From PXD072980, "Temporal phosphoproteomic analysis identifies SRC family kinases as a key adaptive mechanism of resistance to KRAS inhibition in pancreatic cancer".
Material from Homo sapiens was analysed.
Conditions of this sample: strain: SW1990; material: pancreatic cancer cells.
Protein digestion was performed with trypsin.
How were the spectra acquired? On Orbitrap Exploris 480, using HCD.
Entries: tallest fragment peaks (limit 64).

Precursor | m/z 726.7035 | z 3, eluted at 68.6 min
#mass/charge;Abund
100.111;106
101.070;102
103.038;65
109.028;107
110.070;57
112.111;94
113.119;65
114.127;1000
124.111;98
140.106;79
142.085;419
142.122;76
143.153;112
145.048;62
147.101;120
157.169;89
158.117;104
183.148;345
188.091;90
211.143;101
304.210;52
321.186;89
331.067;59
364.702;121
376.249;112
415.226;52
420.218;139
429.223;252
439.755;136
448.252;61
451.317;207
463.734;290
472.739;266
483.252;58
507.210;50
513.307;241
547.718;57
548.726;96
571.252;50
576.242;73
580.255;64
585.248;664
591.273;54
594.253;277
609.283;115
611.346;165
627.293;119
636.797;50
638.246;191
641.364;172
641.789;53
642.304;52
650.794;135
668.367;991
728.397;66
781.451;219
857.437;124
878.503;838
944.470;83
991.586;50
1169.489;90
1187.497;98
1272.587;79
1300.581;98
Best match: (+304.21)-AHQSESY(+79.97)LPIGC(+57.02)K(+304.21)
Reliability: 99%
Molecular formula: C80[13C]14H151N20[15N]4O30PS
Mass error: +2.3 ppm
Backbone bonds with an ion: 12 of 12
From protein: Breast cancer anti-estrogen resistance protein 3 (BCAR3, O75815)
Residues: 335-347
Taxon: Homo sapiens
Precursor neutral mass: 2177.089 Da
Residues whose order the peaks leave open: none
Fragment annotation:
451.32 → y1
611.35 → y2
668.37 → y3
781.45 → y4
878.50 → y5
439.76 → y5++
991.59 → y6
376.25 → b1
513.31 → b2
641.36 → b3
321.19 → b3++
728.40 → b4
364.70 → b4++
857.44 → b5
429.22 → b5++
944.47 → b6
472.74 → b6++
1187.50 → b7
594.25 → b7++
1300.58 → b8
650.79 → b8++
420.22 → b5-H2O++
463.73 → b6-H2O++
1169.49 → b7-H2O
585.25 → b7-H2O++
641.79 → b8-H2O++
1272.59 → a8
183.15 → int LP-CO
211.14 → int LP
331.07 → int SY(+79.97)
101.07 → immonium Q
110.07 → immonium H